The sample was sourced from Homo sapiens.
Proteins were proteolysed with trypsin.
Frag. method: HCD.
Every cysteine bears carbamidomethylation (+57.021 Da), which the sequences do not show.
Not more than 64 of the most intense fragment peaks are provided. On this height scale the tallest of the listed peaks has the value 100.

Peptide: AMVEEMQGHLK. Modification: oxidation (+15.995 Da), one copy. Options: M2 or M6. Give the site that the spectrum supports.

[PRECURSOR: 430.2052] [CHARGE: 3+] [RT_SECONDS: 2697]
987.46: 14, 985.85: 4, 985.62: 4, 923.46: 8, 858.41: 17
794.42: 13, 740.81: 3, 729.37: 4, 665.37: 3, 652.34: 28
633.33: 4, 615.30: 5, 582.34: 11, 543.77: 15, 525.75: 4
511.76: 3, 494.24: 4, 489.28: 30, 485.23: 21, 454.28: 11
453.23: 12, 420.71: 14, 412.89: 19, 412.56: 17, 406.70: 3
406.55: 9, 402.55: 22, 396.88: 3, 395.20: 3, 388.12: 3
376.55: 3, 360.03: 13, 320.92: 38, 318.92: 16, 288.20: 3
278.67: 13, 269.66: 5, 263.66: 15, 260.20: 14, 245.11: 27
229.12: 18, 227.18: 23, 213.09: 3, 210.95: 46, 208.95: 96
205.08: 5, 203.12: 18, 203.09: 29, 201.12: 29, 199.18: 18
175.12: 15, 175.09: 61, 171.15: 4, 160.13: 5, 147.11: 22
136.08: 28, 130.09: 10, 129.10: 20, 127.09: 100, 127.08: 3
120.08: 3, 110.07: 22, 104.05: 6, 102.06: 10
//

b2 at 203.09, y9^2+ at 543.77 and y7 at 858.41 can be matched with the modification on M6, but not with it on M2. The modification resides on M6; written in full, AMVEEM(+15.99)QGHLK.

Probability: 99%
Identified fragments: [(102.06, "imm. E"), (104.05, "imm. M"), (110.07, "imm. H"), (129.10, "y1-H2O"), (130.09, "y1-NH3"), (147.11, "y1"), (175.09, "a2"), (203.09, "b2"), (260.20, "y2"), (420.71, "y7-H2O^2+"), (454.28, "y4"), (485.23, "y8-H2O^2+"), (494.24, "y8^2+"), (511.76, "y9-CH4SO^2+"), (543.77, "y9^2+"), (582.34, "y5"), (665.37, "y6-CH4SO"), (729.37, "y6"), (794.42, "y7-CH4SO"), (858.41, "y7"), (923.46, "y8-CH4SO"), (987.46, "y8")]